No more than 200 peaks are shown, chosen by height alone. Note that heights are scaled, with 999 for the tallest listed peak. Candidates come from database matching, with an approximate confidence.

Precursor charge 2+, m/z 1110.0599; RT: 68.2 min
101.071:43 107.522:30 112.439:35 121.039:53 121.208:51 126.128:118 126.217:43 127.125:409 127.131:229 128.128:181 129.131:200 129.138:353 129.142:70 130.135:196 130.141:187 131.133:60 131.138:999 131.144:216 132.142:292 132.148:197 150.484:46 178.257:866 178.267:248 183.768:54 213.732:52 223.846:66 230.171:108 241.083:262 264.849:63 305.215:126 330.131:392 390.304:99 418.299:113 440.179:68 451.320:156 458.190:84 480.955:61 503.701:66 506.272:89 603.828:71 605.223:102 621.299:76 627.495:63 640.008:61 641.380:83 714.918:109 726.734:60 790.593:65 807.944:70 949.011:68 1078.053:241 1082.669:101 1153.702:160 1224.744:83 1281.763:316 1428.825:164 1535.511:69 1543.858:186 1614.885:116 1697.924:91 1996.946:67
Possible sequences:
  [Acetyl]-TDAQM[Oxidation]ADFGAAAQYLRK[TMTpro] (0.99)
Modifications: acetylation on the N-terminus, oxidation on M5 and a TMTpro tag on K17; Elemental formula: C90[13C]7H152N24[15N]2O31S; Theoretical neutral mass: 2218.1013 Da; Precursor error: +1.8 ppm; Bond coverage: 10 of 16; Protein: Myosin-6 (Myh6, Q02566); Residues the ladder does not order: T1-A3, A12-R16
Labelled peaks:
131.138: reporter
127.125: reporter
330.131: b3
129.138: reporter
1281.763: y9
132.142: reporter
241.083: b2-18
1078.053: p-64^2
127.131: reporter
131.144: reporter
129.131: reporter
132.148: reporter
130.135: reporter
130.141: reporter
1543.858: y11
128.128: reporter
1428.825: y10
1153.702: y7
451.320: y1
305.215: tag ion
126.128: reporter
1614.885: y12
714.918: y10^2
605.223: b5
1082.669: y6
1697.924: y13-64
458.190: b4
641.380: y9^2
1224.744: y8
129.142: reporter
807.944: y12^2
440.179: b4-18
131.133: reporter
101.071: immonium Q

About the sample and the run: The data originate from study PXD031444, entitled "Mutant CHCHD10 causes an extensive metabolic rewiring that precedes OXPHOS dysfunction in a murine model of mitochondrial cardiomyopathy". Source organism: Mus musculus. The sample: material: heart. For digestion, trypsin was used. Mass spectrometer Orbitrap Fusion Lumos, fragmentation HCD.